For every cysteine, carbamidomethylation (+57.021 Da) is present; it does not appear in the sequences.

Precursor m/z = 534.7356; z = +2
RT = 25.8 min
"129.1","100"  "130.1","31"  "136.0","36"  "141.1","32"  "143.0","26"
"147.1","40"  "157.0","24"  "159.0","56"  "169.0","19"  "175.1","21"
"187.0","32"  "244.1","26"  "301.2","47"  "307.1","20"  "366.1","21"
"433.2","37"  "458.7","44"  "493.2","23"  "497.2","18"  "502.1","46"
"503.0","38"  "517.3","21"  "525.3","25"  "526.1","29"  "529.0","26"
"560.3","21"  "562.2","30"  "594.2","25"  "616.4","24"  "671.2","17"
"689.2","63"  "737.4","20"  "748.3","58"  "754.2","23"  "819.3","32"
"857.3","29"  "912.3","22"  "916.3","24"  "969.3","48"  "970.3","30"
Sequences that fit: {"VGSACTWCK": 0.99}
Mods: only the fixed ones | Formula: C44H69N13O14S2 | Error: +3.6 ppm | Intensity explained: 34% | Backbone bonds with an ion: 8 of 8 | From protein: Integrin beta (A0A913YC70) | Protein positions: 39-47 | Neutral mass: 1067.457 Da
Assigned peaks: y1 at 147.1 | y2 at 307.1 | y3 at 493.2 | y4 at 594.2 | y5 at 754.2 | y7 at 912.3 | y8 at 969.3 | b2 at 157.0 | b3 at 244.1 | a2 at 129.1 | immonium W at 159.0 | y8 isotope at 970.3

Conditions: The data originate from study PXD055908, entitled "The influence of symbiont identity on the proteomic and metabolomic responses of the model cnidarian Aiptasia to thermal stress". The sample comes from Exaiptasia diaphana. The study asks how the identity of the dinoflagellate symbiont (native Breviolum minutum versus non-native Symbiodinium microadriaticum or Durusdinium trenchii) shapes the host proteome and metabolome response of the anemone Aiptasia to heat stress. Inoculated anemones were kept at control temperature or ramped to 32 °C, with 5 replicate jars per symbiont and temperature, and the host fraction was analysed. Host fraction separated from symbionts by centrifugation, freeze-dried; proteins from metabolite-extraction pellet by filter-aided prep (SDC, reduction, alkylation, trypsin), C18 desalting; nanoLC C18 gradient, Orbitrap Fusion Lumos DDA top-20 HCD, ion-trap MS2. Cleavage enzyme: trypsin. MS instrument: Orbitrap Fusion Lumos | fragmentation: HCD. MS2 resolution: low (0.5 m/z tolerance).